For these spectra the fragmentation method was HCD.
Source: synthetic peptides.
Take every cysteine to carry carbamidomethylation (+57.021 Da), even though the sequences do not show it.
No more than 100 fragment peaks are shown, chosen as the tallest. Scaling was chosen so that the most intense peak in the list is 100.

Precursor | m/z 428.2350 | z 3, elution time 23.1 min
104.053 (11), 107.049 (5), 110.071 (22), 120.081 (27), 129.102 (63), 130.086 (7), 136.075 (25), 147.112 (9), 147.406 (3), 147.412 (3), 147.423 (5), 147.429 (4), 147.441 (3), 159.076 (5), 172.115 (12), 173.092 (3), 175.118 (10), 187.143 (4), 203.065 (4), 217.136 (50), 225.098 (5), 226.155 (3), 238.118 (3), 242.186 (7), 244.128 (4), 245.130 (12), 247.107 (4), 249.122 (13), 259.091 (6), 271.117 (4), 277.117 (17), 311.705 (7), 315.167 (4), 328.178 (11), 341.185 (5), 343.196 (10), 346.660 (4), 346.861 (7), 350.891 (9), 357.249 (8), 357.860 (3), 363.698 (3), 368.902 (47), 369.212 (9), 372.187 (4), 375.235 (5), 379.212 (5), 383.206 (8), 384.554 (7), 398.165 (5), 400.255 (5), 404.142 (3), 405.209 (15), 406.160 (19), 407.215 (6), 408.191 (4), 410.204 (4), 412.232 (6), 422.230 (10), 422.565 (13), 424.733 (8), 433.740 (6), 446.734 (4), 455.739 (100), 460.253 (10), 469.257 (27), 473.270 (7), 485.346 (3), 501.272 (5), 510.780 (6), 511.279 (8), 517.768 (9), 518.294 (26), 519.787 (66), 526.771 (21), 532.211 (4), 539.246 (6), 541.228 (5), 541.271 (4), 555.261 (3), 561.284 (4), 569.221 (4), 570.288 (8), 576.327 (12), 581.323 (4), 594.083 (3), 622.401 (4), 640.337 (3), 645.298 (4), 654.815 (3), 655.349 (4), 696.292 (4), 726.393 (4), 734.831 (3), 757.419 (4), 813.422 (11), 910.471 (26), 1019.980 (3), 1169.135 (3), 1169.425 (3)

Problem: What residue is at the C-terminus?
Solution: R, that is, arginine.

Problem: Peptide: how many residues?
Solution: 11 residues.

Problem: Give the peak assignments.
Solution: 175.118: y1 +R, 405.209: y3 +TE, 518.294: y4 +L, 655.349: y5 +H, 328.178: y5(2+), 726.393: y6 +A, 363.698: y6(2+), 813.422: y7 +S, 407.215: y7(2+), 910.471: y8 +P, 455.739: y8(2+), 519.787: y9(2+) +K, 346.861: y9(3+), 576.327: y10(2+) +L, 384.554: y10(3+), 245.130: b2 +ML, 383.206: b7(2+), 446.734: y8-H2O(2+), 510.780: y9-H2O(2+), 511.279: y9-NH3(2+), 217.136: a2, 422.230: prec-H2O(3+), 159.076: int SA, 226.155: int KP, 242.186: int LK, 104.053: immonium M, 110.071: immonium H, 422.565: prec-H2O(3+) isotope

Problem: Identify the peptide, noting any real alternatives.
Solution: MLKPSAHLTER (very high, 99%)